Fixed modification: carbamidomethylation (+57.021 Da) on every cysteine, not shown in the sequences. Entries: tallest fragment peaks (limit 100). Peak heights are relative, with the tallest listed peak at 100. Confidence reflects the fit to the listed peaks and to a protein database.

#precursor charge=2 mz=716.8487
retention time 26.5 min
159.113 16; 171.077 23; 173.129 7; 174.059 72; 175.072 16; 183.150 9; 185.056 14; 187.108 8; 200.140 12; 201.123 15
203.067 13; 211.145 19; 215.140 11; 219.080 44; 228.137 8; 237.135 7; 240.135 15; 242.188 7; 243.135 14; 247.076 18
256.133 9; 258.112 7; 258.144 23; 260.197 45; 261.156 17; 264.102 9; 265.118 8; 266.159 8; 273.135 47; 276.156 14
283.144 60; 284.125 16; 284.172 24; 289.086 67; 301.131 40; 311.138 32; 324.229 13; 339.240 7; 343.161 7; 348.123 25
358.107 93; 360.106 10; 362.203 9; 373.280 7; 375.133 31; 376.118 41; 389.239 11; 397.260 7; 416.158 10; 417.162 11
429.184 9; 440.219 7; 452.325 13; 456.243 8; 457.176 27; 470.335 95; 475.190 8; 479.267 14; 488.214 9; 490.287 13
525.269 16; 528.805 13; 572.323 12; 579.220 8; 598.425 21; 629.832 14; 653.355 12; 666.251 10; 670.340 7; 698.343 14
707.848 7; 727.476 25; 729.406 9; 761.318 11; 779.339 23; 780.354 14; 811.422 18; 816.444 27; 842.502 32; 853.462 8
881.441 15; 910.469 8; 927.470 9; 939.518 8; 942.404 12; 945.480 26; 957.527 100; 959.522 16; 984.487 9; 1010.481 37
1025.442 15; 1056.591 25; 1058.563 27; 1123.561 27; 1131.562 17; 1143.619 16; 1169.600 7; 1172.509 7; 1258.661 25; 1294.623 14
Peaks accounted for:
- 284.172: y2
- 397.260: y3
- 729.406: y6
- 816.444: y7
- 945.480: y8
- 1058.563: y9
- 247.076: b2
- 375.133: b3
- 488.214: b4
- 761.318: b7
- 927.470: y8-H2O
- 1169.600: y10-NH3
- 358.107: b3-NH3
- 219.080: a2
- 707.848: precursor-H2O^2
Interpretation: DMQLESGFQIHK
Probability correct: 0.95
Mods: none
Chemical formula: C62H97N17O20S
Theoretical neutral mass: 1431.6816 Da
Precursor error: +0.8 ppm
Explained intensity: 18%
Cleavages seen: 8 of 11
Observed mass: 1431.683 Da
Probably mixed in: HYDYSIYTLEK, 2+, precursor 716.34. Ions: y2 276.156, b2 301.131, y3 389.239, b3 416.158, y4 490.287, b4 579.220, y5 653.355, b5 666.251, b6 779.339, b7 942.404, y9 1131.562, y10 1294.623

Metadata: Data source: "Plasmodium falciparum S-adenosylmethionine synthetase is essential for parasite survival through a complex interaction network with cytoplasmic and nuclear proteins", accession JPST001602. Sample details: organism: Plasmodium falciparum; strain: NF54; extract: streptavidin pull-down of biotinylated proteins; method: nanoLC-MS/MS Orbitrap Exploris 480 DDA positive mode. Protease used: trypsin. The experiment used HCD for fragmentation.